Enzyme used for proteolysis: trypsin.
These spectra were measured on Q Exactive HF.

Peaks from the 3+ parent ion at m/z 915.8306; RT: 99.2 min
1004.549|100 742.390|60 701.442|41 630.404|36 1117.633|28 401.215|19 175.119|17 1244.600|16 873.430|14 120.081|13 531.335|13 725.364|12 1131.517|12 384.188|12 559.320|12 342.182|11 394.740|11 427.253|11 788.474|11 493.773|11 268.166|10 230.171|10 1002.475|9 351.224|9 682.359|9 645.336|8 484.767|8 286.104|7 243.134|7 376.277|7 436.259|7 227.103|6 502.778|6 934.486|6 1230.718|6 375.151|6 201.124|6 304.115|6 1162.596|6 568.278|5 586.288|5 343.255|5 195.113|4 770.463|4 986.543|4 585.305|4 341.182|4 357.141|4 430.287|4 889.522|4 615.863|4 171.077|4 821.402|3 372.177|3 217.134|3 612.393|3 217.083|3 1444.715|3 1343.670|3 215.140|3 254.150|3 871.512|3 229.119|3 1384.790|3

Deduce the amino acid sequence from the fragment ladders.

The precursor at m/z 915.8306, charge 3+, has a neutral mass of 2744.470 Da.

Starting from water plus a proton (19.018), the y series reads from the C-terminus:
y1 175.119: +156.101 = R
y3 401.215: +226.096 = possibly E + P
y5 645.336: +244.121 = possibly F + P, or L/I + M
y6 742.390: +97.054 = P
y7 873.430: +131.040 = M
y8 1002.475: +129.045 = E
y9 1131.517: +129.042 = E
y10 1244.600: +113.083 = L/I
y11 1343.670: +99.070 = V
y12 1444.715: +101.045 = T
From the end of the y ladder to the whole peptide (MH+): 1300.76 = unidentified residues

The b ions, taken from the N-terminus, build up from a proton (1.007):
b1 343.255: +342.248 = L/I with the terminal +229.16
b2 430.287: +87.032 = S
b3 531.335: +101.048 = T
b4 630.404: +99.069 = V
b5 701.442: +71.038 = A
b6 788.474: +87.032 = S
b7 889.522: +101.048 = T
b8 1004.549: +115.027 = D
b9 1117.633: +113.084 = L/I
b10 1230.718: +113.085 = L/I

The complement of y 1444.715 lies 71.05 from b 1230.718: A

Sequence with mass gaps: [TMT6plex]-LSTVASTDLLATVLEEMP[244.121 Da][226.096 Da]R. L = Leu or Ile.

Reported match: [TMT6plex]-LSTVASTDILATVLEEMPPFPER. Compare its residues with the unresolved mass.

PF accounts for the 244.121 gap (calc. 244.121).
PE accounts for the 226.096 gap (calc. 226.095).
Calculated mass 2744.451 Da; observed 2744.470 Da.

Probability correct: 99%
Ion assignments:
y1	175.119
y3	401.215
y5	645.336
y6	742.390
y7	873.430
y8	1002.475
y9	1131.517
y10	1244.600
y11	1343.670
y12	1444.715
b1	343.255
b2	430.287
b3	531.335
b4	630.404
b5	701.442
b6	788.474
b7	889.522
b8	1004.549
b9	1117.633
b10	1230.718
y3-NH3	384.188
y6-NH3	725.364
b4-H2O	612.393
b6-H2O	770.463
b7-H2O	871.512
b8-H2O	986.543
b12-H2O	1384.790
int. PP	195.113
int. TV	201.124
int. LE-CO	215.140
int. TD	217.083
int. PE	227.103
int. DI	229.119
int. LE	243.134
int. STD-H2O	286.104
int. STD	304.115
int. PPF	342.182
int. LEE	372.177
int. ASTD	375.151
int. PPFPE	568.278
immonium F	120.081
intact tag	230.171